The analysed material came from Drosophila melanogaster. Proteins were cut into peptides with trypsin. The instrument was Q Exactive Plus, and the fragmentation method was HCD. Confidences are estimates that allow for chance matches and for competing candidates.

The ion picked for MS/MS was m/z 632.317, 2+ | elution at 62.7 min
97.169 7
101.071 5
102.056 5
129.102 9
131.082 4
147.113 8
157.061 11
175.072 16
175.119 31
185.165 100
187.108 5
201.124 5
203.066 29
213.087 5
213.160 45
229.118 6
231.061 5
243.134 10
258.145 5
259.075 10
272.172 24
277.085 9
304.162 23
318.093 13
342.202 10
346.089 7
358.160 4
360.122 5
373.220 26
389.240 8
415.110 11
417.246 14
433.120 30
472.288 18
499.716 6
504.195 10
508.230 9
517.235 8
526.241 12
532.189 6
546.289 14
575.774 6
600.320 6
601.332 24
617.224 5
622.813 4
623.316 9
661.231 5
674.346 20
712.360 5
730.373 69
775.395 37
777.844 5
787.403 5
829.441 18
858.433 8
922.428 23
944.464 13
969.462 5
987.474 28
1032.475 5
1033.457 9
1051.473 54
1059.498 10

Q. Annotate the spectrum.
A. 175.119 y1 +R, 304.162 y2 +E, 417.246 y3 +I, 546.289 y4 +E, 674.346 y5 +Q, 775.395 y6 +T, 922.428 y7 +M[+15.9949], 1051.473 y8 +E, 526.241 y8++, 575.774 y9++ +V, 213.160 b2 +LV, 342.202 b3 +E, 858.433 y7-CH4SO, 987.474 y8-CH4SO, 1033.457 y8-H2O, 517.235 y8-H2O++, 185.165 a2, 600.320 precursor-CH4SO++, 623.316 precursor-H2O++, 201.124 int VE-CO, 229.118 int VE, 243.134 int EI, 259.075 int EM[+15.9949]-H2O, 277.085 int EM[+15.9949], 101.071 imm. Q, 102.056 imm. E

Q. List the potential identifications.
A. LVEM[+15.9949]TQEIER
Estimated probability: 99%

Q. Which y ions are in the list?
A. y1, y2, y3, y4, y5, y6, y7, y8 and y9.

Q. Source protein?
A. Dilute class unconventional myosin, isoform C (didum, A1Z6Z8), residues 1304 to 1313 (other genes whose proteins hold it: 1).